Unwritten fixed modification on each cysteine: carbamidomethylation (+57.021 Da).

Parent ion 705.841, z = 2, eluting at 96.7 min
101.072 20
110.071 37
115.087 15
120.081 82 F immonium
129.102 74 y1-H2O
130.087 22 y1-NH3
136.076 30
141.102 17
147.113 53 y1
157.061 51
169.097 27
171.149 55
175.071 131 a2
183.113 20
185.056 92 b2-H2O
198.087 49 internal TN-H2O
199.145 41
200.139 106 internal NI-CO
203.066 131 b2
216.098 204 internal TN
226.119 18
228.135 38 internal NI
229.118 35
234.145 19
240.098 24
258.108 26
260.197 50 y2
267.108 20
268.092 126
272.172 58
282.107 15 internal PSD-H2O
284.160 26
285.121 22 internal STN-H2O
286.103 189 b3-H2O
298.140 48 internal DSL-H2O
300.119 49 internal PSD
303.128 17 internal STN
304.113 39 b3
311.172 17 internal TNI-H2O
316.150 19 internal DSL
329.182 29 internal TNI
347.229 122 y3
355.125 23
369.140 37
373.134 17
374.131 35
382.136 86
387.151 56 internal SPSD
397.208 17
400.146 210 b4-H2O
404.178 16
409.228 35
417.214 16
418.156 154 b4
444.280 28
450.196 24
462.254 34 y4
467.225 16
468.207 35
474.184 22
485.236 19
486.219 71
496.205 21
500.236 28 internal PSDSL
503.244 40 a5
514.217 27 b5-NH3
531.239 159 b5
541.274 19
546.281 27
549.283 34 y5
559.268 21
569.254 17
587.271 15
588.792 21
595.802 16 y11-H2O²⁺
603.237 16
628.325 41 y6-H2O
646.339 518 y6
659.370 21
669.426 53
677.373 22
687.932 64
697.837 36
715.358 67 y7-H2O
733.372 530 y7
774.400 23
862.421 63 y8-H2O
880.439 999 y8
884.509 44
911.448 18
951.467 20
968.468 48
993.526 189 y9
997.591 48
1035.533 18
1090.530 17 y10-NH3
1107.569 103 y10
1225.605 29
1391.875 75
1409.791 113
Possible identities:
1. DSTNIFSPSDSLK (firm, 99%)
Modified residues: none
Theoretical neutral mass: 1409.6674 Da
Explained intensity: 71%
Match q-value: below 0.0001
Order not shown by the fragments: D1-S2

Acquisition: Sample origin: Rattus norvegicus. Proteins were digested with trypsin. The experiment used Q Exactive as its mass spectrometer.